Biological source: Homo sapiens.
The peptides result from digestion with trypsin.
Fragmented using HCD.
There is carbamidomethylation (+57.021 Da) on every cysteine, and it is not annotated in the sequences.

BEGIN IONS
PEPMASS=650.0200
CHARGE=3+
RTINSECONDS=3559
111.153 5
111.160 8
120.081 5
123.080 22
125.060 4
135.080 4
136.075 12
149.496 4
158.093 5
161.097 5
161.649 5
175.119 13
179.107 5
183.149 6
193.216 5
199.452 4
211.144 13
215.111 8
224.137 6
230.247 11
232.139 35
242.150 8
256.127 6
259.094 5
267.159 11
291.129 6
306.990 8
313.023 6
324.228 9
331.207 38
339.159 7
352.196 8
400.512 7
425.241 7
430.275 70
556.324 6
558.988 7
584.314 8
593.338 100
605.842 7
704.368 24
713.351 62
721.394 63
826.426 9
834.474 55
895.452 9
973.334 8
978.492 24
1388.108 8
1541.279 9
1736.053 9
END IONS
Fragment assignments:
immonium Y	136.08
y1-17	158.09
y1	175.12
a2	183.15
b2	211.14
y2-17	215.11
y2	232.14
internal LQ	242.15
internal EE	259.09
b3	324.23
y3	331.21
y4	430.28
b5	584.31
y5	593.34
y6-17	704.37
b6	713.35
y6	721.39
b7	826.43
y7	834.47
b8-18	895.45
Candidate: PLLMEEISTVLQYVVGR picked at isotope +1 (prob. 90%)
Modifications: none; Formula: C88H147N21O26S; Backbone bonds with an ion: 12 of 16; Source protein: Nuclear pore complex protein Nup205 (NUP205, Q92621); Position in protein: 1253-1269; Species: Homo sapiens